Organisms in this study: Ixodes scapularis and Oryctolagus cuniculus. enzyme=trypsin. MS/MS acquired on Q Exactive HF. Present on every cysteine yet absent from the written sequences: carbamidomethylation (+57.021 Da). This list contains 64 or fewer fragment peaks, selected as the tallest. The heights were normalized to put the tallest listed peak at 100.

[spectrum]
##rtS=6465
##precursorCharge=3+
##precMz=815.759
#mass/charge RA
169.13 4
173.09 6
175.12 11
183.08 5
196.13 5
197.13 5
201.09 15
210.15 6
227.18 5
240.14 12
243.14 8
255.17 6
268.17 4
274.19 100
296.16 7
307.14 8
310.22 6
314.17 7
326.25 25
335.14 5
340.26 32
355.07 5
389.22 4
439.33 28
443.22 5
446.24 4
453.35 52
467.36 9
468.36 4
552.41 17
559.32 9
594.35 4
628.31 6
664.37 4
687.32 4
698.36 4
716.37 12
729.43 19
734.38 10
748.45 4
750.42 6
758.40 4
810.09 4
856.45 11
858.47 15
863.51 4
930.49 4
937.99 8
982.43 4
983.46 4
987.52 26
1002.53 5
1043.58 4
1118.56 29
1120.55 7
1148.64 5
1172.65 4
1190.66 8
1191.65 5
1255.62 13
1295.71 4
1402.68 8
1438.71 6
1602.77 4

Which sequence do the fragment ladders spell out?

Precursor m/z 815.759 at 3+ works out to 2444.255 Da neutral mass.

For the y series, read from the C-terminus and start from water plus a proton (19.018):
y1 175.12: +156.10 = R
y2 274.19: +99.07 = V
y3 389.22: +115.03 = D
y4 446.24: +57.02 = G
y5 559.32: +113.08 = L/I
y7 729.43: +170.11 = a gap that could be A + V, or G + L/I
y8 858.47: +129.04 = E
y9 987.52: +129.05 = E
y10 1118.56: +131.04 = M
y11 1255.62: +137.06 = H
y12 1402.68: +147.06 = F
MH+ minus the last y ion: 1042.58 = an unread stretch

b series, N-terminal residue first, counted from a proton (1.007):
b2 201.09: +200.08 = a gap that could be A + E
b3 314.17: +113.08 = L/I
b4 443.22: +129.05 = E
b6 734.38: +291.16 = a gap that could be K + Y
b8 930.49: +196.11 = a gap that could be P + V
b9 1043.58: +113.09 = L/I
b10 1190.66: +147.08 = F

The steps fix (200.08 Da)LE(291.16 Da)(196.11 Da)LFHMEE(170.11 Da)LGDVR, where a mass stands for residues that they leave open. Mass does not tell L from I, so L stands for either.

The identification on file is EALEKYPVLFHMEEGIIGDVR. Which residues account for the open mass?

200.08 Da is EA, whose residues add up to 200.080.
291.16 Da is KY, whose residues add up to 291.158.
196.11 Da is PV, whose residues add up to 196.121.
170.11 Da is GI, whose residues add up to 170.106.
Its calculated mass is 2444.241 Da, and the precursor gives 2444.255.

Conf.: 0.99
Peak annotations: {"y1": 175.12, "y2": 274.19, "y3": 389.22, "y4": 446.24, "y5": 559.32, "y7": 729.43, "y8": 858.47, "y9": 987.52, "y10": 1118.56, "y11": 1255.62, "y11++": 628.31, "y12": 1402.68, "y15++": 856.45, "y16++": 937.99, "b2": 201.09, "b3": 314.17, "b4": 443.22, "b6": 734.38, "b8": 930.49, "b9": 1043.58, "b10": 1190.66, "b11++": 664.37, "b2-H2O": 183.08, "b3-H2O": 296.16, "b6-H2O": 716.37, "b10-H2O": 1172.65, "a2": 173.09, "precursor-NH3+++": 810.09, "internal-PV-CO": 169.13, "internal-PV": 197.13, "internal-II": 227.18, "internal-LE": 243.14, "internal-PVL": 310.22, "internal-PVLFH": 594.35}